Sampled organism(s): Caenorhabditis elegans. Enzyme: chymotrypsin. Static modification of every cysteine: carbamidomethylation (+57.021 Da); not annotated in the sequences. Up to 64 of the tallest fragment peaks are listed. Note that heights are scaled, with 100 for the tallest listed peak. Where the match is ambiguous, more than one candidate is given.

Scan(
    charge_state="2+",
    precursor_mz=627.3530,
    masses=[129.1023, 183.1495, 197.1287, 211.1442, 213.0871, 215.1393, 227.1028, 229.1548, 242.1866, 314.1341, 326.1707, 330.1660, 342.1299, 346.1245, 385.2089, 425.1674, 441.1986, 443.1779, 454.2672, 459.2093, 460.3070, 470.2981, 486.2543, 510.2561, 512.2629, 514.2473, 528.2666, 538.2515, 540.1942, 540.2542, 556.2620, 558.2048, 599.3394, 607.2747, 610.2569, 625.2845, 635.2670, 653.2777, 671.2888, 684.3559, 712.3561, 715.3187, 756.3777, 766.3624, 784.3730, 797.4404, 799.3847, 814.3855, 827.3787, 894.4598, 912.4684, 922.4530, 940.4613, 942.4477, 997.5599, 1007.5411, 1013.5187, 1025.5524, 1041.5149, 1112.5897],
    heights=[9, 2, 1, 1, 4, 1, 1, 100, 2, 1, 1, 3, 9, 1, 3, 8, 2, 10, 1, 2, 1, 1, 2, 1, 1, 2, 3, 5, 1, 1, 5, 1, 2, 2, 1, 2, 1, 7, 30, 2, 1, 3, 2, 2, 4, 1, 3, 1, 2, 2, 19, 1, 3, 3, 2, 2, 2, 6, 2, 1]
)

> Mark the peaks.
y2+: 229.1548
b2+: 242.1866
b4+: 454.2672
b6+: 684.3559
b7+: 797.4404
b8+: 912.4684
b9+: 1025.5524
y2-H2O+: 211.1442
b8-H2O+: 894.4598
b9-H2O+: 1007.5411
a9+: 997.5599
TI-H2O internal: 197.1287
PD internal: 213.0871
TI internal: 215.1393
DIP internal: 326.1707
TID internal: 330.1660
PDE internal: 342.1299
DET internal: 346.1245
PDET internal: 443.1779
DETI internal: 459.2093
PDETI internal: 556.2620
PDETID internal: 671.2888

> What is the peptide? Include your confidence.
1. IKPDETIDIPL - 99%

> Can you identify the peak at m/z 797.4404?
m/z 797.4404 corresponds to b7+, i.e. the first 7 residues (IKPDETI), charge 1+.

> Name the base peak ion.
What appears at m/z 229.1548 is y2+, namely the last 2 residues (PL), charge 1+.